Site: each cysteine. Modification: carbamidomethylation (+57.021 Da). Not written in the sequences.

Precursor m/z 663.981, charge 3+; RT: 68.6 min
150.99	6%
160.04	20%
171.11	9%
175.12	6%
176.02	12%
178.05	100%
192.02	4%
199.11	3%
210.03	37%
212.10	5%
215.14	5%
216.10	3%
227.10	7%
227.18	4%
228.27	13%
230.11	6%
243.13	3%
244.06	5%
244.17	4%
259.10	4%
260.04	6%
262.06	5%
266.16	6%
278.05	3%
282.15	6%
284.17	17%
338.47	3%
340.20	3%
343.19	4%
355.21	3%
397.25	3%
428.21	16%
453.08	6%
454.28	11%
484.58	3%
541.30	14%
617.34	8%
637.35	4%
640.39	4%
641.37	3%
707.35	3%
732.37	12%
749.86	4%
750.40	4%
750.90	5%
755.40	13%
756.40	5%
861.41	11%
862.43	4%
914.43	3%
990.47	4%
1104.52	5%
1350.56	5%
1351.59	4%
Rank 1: PTTQLVDMNEEDYGLHK
Confidence in the match: 0.99
Runners-up: none
PTMs: none; Molecular formula: C85H132N22O31S; Theoretical neutral mass: 1988.9150 Da; Matched intensity: 31%; Backbone bonds with an ion: 13 of 16; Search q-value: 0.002; Neutral mass: 1988.921 Da; Residues the ladder does not order: P1-T2, T3-Q4, H16-K17
Labelled peaks: [(284.17, "y2+"), (428.21, "b4+"), (541.30, "b5+"), (755.40, "b7+"), (732.37, "y6+"), (454.28, "y4+"), (861.41, "y7+"), (171.11, "a2+"), (617.34, "y5+"), (266.16, "y2-H2O+"), (282.15, "b3-H2O+"), (1104.52, "y9+"), (1350.56, "y11+"), (990.47, "y8+"), (199.11, "b2+"), (397.25, "y3+")]

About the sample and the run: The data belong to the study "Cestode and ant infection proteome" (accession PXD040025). Species sampled: Temnothorax nylanderi. Digestion protease: trypsin. Instrument: Q Exactive HF, HCD.